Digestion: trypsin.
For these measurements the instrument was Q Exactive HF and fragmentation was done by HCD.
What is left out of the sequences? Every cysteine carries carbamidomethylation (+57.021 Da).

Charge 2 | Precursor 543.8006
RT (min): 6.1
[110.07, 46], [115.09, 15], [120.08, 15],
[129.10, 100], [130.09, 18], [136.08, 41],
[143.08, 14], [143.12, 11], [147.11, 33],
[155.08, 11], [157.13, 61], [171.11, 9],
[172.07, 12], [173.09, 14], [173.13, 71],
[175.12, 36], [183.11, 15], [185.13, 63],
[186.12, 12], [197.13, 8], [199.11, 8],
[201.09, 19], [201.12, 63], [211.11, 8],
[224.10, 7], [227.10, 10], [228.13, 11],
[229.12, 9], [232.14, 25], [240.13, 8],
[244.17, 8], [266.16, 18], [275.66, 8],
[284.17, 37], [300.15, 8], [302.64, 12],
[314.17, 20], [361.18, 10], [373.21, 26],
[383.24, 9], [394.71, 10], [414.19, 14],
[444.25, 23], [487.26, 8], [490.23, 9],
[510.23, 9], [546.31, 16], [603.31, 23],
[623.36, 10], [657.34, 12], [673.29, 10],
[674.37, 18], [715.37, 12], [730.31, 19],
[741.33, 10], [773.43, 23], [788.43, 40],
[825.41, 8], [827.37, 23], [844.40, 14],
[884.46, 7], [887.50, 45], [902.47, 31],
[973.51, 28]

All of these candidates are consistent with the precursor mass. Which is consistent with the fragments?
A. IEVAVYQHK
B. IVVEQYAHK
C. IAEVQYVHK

C fits best. Series b and y, matched ions: 6 for A, 4 for B and 11 for C.

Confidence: very strong
Peak assignments: imm(H) = 110.07, y1-H2O = 129.10, y1-NH3 = 130.09, imm(Y) = 136.08, y1 = 147.11, a2 = 157.13, b2 = 185.13, y2-H2O = 266.16, y2 = 284.17, internal AEV = 300.15, b3 = 314.17, y3 = 383.24, y8++ = 487.26, y4 = 546.31, y5-NH3 = 657.34, y5 = 674.37, y6 = 773.43, y7-H2O = 884.46, y7 = 902.47, y8 = 973.51